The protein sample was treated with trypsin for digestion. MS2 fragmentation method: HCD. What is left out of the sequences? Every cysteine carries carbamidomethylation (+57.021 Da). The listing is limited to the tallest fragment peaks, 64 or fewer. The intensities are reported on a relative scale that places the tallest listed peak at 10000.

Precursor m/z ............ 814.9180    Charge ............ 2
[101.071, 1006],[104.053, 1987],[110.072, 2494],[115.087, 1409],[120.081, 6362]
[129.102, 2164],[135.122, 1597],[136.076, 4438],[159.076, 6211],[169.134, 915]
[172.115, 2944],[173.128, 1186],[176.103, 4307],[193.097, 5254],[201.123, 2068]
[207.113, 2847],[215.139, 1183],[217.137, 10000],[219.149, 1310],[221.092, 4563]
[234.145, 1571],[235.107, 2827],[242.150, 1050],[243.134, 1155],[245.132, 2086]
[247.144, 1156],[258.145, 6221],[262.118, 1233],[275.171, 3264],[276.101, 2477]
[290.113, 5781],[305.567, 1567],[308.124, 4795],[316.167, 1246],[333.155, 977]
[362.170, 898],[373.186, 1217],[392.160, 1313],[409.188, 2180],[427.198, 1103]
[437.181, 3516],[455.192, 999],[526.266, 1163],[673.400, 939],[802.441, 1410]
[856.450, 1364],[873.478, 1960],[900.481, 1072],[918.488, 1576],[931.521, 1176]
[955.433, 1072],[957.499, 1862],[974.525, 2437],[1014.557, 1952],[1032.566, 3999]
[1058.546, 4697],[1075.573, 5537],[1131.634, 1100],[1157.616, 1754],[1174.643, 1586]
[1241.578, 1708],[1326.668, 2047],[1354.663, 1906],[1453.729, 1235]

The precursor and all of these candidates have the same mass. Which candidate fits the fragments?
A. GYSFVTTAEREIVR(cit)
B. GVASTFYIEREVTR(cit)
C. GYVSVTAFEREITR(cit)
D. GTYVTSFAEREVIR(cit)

It is A, GYSFVTTAEREIVR(cit). b and y ions that find a matching peak: 14 for A, 2 for B, 3 for C and 7 for D.

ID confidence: strong
Labelled peaks:
mz,ion
120.08,F immonium
258.15,y2-NH3
159.08,y1-NH3
290.11,b3-H2O
1075.57,y9
193.10,a2
308.12,b3
1058.55,y9-NH3
221.09,b2
136.08,Y immonium
176.10,y1
437.18,b4-H2O
275.17,y2
207.11,int(SF-CO)
235.11,int(SF)
974.53,y8
201.12,int(VT)
1326.67,a12
873.48,y7
1354.66,b12
957.50,y8-NH3
1157.62,y10-NH3
1241.58,b11
1174.64,y10
802.44,y6
856.45,y7-NH3
219.15,int(FV-CO)
1453.73,b13
173.13,int(VT-CO)
215.14,int(EI-CO)
247.14,int(FV)
243.13,int(EI)
427.20,a4
455.19,b4
673.40,y5